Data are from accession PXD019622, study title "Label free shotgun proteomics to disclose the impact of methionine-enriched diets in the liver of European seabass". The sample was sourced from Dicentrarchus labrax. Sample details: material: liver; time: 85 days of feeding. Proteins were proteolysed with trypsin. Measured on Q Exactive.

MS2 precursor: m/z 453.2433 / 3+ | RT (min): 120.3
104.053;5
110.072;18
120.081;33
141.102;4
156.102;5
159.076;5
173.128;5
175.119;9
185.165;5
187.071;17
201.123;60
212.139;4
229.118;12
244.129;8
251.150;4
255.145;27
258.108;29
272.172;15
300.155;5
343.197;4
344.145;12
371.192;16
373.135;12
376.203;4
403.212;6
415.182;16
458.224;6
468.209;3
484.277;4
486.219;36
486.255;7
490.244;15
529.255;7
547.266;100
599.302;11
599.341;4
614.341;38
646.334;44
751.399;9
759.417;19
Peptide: DIDAAILVGSMPR [medium] / DLDAAILVGSMPR [very low]
These differ only by I and L, which have the same mass.
Precursor neutral mass: 1356.708 Da
Peak assignments under the best match:
* 104.05 = M immonium
* 159.08 = int DA-CO
* 175.12 = y(1)
* 187.07 = int DA
* 201.12 = a(2)
* 229.12 = b(2)
* 244.13 = int VGS
* 255.15 = y(2)-NH3
* 258.11 = int DAA
* 272.17 = y(2)
* 300.16 = int IDA
* 344.15 = b(3)
* 371.19 = int IDAA
* 403.21 = y(3)
* 415.18 = b(4)
* 458.22 = a(5)
* 468.21 = b(5)-H2O
* 486.22 = b(5)
* 490.24 = y(4)
* 529.26 = y(5)-H2O
* 547.27 = y(5)
* 599.30 = b(6)
* 646.33 = y(6)
* 759.42 = y(7)